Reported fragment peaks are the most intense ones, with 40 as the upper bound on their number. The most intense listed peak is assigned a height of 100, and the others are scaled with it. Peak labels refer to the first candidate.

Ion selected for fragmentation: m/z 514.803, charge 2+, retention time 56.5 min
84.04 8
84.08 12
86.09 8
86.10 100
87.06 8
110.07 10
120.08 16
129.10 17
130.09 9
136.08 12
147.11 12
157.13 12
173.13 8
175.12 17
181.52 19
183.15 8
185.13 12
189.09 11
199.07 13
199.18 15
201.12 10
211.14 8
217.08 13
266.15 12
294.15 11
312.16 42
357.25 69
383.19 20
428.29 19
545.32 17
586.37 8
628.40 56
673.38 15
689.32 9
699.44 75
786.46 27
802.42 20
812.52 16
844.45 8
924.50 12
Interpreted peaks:
imm(E-H2O): 84.04
imm(K-NH3): 84.08
imm(L/I): 86.10
y(1)-H2O: 129.10
y(1)-NH3: 130.09
y(1): 147.11
int. LA-CO: 157.13
int. SL-CO: 173.13
int. PL-CO: 183.15
int. LA: 185.13
a(2): 189.09
b(2)-H2O: 199.07
int. SL: 201.12
int. PL: 211.14
b(2): 217.08
b(3)-H2O: 312.16
y(3): 357.25
b(4)-H2O: 383.19
y(4): 428.29
y(6): 628.40
y(7): 699.44
y(8): 812.52
Peptide call: ESLALSAPLK, 99%
Modified residues: none | Chemical formula: C46H81N11O15 | Bonds covered: 6 of 9 | Protein: NLI interacting factor family phosphatase (TGME49_202550, S8F348) | Residues: 496-505 | Protein's organism: Toxoplasma gondii | Observed mass: 1027.591 Da

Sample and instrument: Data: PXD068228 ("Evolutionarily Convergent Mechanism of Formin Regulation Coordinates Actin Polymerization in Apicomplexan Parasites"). The sample derives from Toxoplasma gondii ME49. Sample details: strain: ME49; extract: in-gel tryptic digest. Proteolytic enzyme: trypsin. Instrument for these spectra: Orbitrap Eclipse.